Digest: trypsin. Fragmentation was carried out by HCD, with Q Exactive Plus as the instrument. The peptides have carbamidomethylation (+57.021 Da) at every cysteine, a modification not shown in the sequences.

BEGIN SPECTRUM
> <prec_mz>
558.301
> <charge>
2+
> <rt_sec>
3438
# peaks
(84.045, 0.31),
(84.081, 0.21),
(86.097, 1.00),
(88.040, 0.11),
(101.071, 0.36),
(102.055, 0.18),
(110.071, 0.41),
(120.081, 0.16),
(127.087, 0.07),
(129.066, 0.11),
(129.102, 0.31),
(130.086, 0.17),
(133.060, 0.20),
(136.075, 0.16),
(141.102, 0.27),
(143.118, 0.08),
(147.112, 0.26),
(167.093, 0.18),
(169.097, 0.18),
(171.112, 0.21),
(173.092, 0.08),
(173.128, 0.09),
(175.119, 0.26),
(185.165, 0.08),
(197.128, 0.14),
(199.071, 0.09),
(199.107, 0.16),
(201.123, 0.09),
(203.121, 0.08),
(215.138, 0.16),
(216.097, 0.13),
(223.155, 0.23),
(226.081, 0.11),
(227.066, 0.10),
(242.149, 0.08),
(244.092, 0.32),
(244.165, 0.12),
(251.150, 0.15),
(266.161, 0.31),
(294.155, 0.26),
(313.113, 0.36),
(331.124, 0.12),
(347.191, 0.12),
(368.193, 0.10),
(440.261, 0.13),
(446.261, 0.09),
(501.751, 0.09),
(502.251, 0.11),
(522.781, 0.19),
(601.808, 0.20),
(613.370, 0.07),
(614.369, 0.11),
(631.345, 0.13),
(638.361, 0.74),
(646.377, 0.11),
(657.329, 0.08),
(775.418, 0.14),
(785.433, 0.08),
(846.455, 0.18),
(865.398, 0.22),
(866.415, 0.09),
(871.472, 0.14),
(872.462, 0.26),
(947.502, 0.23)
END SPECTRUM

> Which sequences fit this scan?
APTAESLVAEK (99%)

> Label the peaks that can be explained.
147.112 [y1+], 347.191 [y3+], 446.261 [y4+], 646.377 [y6+], 775.418 [y7+], 846.455 [y8+], 947.502 [y9+], 522.781 [y10++], 169.097 [b2+], 129.102 [y1-H2O+], 130.086 [y1-NH3+], 141.102 [a2+], 242.149 [a3+], 84.045 [imm E-H2O], 84.081 [imm K-NH3], 86.097 [imm L/I], 102.055 [imm E]

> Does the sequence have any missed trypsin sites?
No missed sites.

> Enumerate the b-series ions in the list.
b2.

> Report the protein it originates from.
IQ motif and SEC7 domain-containing protein 3 (Iqsec3, Q3TES0), residues 355 to 365.

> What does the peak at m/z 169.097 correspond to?
The identity of the m/z 169.097 peak is b2+: the first 2 residues (AP), charge 1+.